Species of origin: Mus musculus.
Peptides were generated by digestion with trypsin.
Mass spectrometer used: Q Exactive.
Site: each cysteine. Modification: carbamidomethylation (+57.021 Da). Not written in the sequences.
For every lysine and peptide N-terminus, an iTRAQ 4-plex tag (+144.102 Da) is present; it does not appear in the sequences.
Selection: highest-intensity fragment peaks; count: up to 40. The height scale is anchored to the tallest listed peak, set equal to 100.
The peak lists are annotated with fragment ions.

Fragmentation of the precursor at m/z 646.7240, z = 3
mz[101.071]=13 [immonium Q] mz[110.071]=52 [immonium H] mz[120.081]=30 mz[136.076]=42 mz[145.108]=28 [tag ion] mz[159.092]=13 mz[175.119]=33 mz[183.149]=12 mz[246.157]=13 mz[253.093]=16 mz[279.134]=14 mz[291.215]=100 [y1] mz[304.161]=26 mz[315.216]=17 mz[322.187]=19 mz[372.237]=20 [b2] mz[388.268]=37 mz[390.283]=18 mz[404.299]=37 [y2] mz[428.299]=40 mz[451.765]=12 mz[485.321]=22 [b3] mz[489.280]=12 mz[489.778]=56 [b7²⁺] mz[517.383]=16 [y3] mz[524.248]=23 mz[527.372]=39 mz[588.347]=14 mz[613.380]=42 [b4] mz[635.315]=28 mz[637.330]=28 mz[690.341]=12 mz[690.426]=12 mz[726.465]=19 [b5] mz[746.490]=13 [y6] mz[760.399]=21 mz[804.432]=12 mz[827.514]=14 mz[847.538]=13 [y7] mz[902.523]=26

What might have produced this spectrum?
NILQLHDLTTGALLK
Probability correct: 99%